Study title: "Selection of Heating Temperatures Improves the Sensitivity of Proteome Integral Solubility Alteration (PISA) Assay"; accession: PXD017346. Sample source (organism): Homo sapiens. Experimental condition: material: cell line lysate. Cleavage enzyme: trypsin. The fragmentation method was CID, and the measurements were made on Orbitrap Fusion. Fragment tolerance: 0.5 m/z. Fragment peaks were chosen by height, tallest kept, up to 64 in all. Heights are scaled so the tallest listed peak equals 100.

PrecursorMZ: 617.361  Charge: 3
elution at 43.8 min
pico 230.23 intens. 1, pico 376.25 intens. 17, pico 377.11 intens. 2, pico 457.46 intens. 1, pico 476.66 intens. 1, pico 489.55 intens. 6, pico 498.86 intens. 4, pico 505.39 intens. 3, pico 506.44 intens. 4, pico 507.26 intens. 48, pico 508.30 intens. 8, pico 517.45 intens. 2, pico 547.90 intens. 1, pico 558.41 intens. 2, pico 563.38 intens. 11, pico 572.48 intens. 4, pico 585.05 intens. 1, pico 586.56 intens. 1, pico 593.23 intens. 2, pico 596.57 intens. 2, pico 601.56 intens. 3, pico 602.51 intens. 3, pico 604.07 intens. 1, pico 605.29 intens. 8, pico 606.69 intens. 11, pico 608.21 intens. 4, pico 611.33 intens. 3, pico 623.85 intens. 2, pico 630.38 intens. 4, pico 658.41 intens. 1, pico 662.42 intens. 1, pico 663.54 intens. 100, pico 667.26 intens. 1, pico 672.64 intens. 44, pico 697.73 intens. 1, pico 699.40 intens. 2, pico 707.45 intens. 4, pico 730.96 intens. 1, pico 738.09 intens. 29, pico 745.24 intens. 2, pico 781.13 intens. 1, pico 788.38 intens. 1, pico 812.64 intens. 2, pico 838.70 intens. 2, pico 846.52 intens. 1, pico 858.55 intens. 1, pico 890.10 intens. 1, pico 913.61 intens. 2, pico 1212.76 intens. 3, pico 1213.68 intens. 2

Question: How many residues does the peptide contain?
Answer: Residue count: 12.

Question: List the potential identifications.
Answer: [+229.1629]-NELILTTESIMK[+229.1629] (prob. 99%)

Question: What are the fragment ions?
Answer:
ion	m/z
y1	376.25
y1 iso1	377.11
b7-H2O 2+	498.86
y2	507.26
y2 iso1	508.30
a3	558.41
b8-H2O 2+	563.38
b8 2+	572.48
y3-H2O	602.51
b9-H2O 2+	606.69
prec-H2O 3+	611.33
b10-H2O 2+	663.54
b10 2+	672.64
y4	707.45
b11 2+	738.09
b5	812.64
b6	913.61
b9-H2O	1212.76

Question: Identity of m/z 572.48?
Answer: You are looking at b8 2+ at m/z 572.48, which corresponds to the first 8 residues (NELILTTE), charge 2+.